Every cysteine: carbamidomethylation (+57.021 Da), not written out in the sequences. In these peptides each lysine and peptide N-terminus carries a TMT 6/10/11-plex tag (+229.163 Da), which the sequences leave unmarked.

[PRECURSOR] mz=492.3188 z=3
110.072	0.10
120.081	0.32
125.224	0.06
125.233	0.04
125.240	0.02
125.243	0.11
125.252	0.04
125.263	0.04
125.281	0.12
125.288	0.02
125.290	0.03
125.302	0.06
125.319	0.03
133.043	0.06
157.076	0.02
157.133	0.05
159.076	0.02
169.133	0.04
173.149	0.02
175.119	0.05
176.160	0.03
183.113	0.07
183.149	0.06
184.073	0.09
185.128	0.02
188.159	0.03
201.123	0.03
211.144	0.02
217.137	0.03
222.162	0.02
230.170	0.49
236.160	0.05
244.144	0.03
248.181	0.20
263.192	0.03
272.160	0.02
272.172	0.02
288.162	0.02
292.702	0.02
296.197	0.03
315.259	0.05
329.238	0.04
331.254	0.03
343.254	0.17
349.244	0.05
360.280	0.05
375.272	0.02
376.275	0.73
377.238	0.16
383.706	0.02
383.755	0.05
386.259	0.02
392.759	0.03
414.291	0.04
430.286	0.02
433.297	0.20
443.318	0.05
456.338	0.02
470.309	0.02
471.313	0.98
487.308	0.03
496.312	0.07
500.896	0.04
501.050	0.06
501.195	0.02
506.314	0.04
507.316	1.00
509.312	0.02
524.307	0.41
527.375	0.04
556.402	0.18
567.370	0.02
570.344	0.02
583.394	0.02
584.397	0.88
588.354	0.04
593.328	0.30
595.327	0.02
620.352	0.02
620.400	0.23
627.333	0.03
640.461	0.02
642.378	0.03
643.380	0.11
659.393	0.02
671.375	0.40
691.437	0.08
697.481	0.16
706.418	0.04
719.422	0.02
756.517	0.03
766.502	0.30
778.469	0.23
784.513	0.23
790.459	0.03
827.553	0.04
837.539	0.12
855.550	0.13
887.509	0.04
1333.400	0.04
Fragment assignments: y1 +K 376.275 | y2 +M 507.316 | y3 +I 620.400 | y4 +A 691.437 | y5 +S 778.469 | b1 +L 343.254 | b2 +Q 471.313 | b3 +I 584.397 | b4 +I 697.481 | b5 +S 784.513 | b6 +A 855.550 | b3-NH3 567.370 | b5-H2O 766.502 | b6-H2O 837.539 | a1 315.259 | a2 443.318 | a3 556.402 | a5 756.517 | a6 827.553 | internal-AI-CO 157.133 | internal-SA 159.076 | internal-IS-H2O 183.113 | internal-AI 185.128 | internal-IS 201.123 | internal-ISA 272.160 | whole tag 230.170
Likeliest peptide: LQIISAIMK
How sure: 99%
Molecular formula: C62[13C]8H125N13[15N]2O16S
Theoretical neutral mass: 1473.9359 Da
Error: -0.9 ppm
Bonds covered: 8 of 8
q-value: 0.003
Taxon: Gadus morhua

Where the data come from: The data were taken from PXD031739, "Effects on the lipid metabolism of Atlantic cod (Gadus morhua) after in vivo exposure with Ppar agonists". The sample analysed here came from Gadus morhua. Proteolysis was carried out with trypsin. The peptide ions were fragmented by HCD; the mass spectrometer was Q Exactive.